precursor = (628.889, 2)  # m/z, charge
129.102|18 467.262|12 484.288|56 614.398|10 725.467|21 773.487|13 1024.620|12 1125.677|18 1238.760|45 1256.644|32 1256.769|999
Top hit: RLVDIKKGNTL
Assignment confidence: good
PTMs: none
Elemental formula: C55H101N17O16
Share of listed intensity explained: 92%
Cleavages seen: 4 of 10
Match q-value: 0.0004
Protein: Ubiquitin-conjugating enzyme E2 Q1 (UBE2Q1, Q7Z7E8)
Position in protein: 134-144
Species: Homo sapiens
Precursor neutral mass: 1255.763 Da
Fragment annotation:
- 467.262: b4-NH3
- 484.288: b4
- 725.467: b6
- 773.487: y7
- 1024.620: b9
- 1125.677: b10
- 1256.769: parent

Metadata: Taxonomy: Homo sapiens. Protease digestion: not performed. Acquired on Orbitrap Fusion.